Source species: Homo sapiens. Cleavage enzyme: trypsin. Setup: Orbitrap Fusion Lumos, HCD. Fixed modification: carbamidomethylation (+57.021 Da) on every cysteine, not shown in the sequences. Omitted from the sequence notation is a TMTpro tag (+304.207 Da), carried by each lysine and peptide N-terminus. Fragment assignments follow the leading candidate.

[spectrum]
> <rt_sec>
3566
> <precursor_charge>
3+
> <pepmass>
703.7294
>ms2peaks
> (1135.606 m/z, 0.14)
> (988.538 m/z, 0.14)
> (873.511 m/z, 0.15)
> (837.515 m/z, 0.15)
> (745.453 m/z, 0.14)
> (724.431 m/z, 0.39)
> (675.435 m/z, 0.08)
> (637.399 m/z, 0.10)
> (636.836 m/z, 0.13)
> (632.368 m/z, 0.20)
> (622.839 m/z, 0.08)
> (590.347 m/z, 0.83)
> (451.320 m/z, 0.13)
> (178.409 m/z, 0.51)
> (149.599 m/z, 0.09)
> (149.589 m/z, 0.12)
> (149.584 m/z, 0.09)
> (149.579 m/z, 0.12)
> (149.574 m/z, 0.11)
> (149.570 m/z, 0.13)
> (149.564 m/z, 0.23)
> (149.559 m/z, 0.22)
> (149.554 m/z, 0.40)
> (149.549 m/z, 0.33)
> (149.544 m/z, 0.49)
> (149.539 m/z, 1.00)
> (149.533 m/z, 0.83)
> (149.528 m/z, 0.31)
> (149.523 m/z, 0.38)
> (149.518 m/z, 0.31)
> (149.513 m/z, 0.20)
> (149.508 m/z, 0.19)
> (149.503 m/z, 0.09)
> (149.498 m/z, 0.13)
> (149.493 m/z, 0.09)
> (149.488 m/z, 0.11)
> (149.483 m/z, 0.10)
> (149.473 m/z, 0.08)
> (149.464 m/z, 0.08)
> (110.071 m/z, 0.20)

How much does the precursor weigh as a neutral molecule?
Neutral mass = 3 × (m/z − 1.00728) = 2108.166 Da.

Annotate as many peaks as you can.
110.071  Imm-H
451.320  y1
632.368  b3
636.836  b8++
637.399  y2
724.431  y3
745.453  b4
837.515  y4
873.511  b5
988.538  b6
1135.606  b7

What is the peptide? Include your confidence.
NVNIQN[+0.9840]FHISWK, confident, 98%

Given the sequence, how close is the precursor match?
The m/z should be 703.7294 in theory, so the error is 0.0 ppm.

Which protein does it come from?
Alpha-actinin-1 (ACTN1, P12814), residues 163 to 174.

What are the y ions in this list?
y1, y2, y3 and y4.

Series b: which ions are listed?
b3, b4, b5, b6, b7 and b8.